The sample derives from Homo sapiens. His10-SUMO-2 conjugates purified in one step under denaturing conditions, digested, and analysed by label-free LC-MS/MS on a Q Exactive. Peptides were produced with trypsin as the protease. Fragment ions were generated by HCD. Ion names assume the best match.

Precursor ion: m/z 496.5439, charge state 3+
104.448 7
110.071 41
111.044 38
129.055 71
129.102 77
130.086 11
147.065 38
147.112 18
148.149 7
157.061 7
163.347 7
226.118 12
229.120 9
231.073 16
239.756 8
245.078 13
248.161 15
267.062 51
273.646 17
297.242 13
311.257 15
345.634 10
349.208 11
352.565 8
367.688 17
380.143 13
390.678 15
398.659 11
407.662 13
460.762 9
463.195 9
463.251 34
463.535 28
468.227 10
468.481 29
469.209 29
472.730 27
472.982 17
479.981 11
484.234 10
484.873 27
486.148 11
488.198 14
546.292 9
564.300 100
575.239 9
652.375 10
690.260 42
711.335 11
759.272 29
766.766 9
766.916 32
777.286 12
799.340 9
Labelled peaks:
m/z 147.112: y1 +K
m/z 248.161: y2 +T
m/z 349.208: y3 +T
m/z 463.251: y4 +N
m/z 564.300: y5 +T
m/z 711.335: y6 +M[Oxidation]
m/z 488.198: b4
m/z 575.239: b5 +S
m/z 690.260: b6 +D
m/z 345.634: b6²⁺
m/z 777.286: b7 +S
m/z 129.102: y1-H2O
m/z 130.086: y1-NH3
m/z 546.292: y5-H2O
m/z 273.646: y5-H2O²⁺
m/z 390.678: y7-H2O²⁺
m/z 226.118: b2-H2O
m/z 759.272: b7-H2O
m/z 380.143: b7-H2O²⁺
Likeliest peptide: DKEDSDSM[Oxidation]TNTTK - 99%
Modified residues: oxidation on M8; Measured neutral mass: 1486.610 Da